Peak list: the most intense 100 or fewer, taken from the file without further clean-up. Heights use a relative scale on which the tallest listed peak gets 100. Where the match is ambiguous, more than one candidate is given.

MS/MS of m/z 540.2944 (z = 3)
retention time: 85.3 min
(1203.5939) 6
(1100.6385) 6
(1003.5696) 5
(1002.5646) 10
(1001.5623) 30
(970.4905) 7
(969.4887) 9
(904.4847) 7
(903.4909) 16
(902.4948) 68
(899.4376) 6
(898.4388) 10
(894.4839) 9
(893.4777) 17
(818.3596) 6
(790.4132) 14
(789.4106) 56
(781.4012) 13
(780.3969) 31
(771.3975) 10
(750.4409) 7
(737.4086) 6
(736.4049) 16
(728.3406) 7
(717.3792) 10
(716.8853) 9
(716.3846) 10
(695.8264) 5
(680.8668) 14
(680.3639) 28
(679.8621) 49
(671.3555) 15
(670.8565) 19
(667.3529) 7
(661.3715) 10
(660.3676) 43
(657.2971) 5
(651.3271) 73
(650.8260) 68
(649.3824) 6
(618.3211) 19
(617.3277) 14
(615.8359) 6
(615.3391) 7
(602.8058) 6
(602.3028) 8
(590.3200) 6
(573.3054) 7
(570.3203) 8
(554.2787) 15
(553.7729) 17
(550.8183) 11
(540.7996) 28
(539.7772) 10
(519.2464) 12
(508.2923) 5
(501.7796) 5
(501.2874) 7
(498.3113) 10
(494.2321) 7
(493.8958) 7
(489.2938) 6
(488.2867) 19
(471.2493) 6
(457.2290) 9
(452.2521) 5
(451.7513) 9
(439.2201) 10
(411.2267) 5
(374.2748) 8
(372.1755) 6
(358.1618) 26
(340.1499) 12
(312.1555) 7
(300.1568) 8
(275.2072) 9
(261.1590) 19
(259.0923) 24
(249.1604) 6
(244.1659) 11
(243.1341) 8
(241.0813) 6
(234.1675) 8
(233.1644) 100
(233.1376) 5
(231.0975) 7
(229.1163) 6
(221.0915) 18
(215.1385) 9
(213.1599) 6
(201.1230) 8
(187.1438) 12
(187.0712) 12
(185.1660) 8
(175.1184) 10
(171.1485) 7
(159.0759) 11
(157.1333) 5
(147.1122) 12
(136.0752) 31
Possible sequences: {"FIEEVVLEGNDVKK": "99%"}
Mods: none; Molecular formula: C73H119N17O24; Intensity explained: 57%; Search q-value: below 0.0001; Source protein: CDP-glycerol--glycerophosphate glycerophosphotransferase (ABID13_002329, A0ABV2FXC7); Residues: 442-455; Organism: Enterocloster citroniae
Annotation: 147.1122: y1, 159.0759: internal-EG-CO, 185.1660: internal-VL-CO, 187.0712: internal-EG, 201.1230: internal-EV-CO, 213.1599: internal-VL, 215.1385: internal-IE-CO, 229.1163: internal-EV, 231.0975: internal-EE-CO, 233.1644: a2, 234.1675: a2 13C, 241.0813: internal-EE-H2O, 243.1341: internal-IE, 259.0923: internal-EE, 261.1590: b2, 275.2072: y2, 300.1568: internal-LEG, 340.1499: internal-EEV-H2O, 358.1618: internal-EEV, 372.1755: internal-IEE, 374.2748: y3, 451.7513: y8++, 452.2521: y8++ 13C, 457.2290: internal-EEVV, 501.2874: y9++, 519.2464: b4, 550.8183: y10++, 590.3200: a5, 615.3391: y11++, 615.8359: y11++ 13C, 618.3211: b5, 660.3676: y6, 661.3715: y6 13C, 670.8565: y12-H2O++, 671.3555: y12-H2O++ 13C, 679.8621: y12++, 680.3639: y12++ 13C, 680.8668: y12++ 13C2, 717.3792: b6, 736.4049: y13++, 771.3975: y7-H2O, 789.4106: y7, 790.4132: y7 13C, 902.4948: y8, 903.4909: y8 13C, 1001.5623: y9, 1002.5646: y9 13C, 1003.5696: y9 13C2, 1100.6385: y10

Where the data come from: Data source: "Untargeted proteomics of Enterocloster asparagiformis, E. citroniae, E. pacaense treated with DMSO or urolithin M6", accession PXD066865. Digestion enzyme: trypsin. Instrument used: Orbitrap Fusion.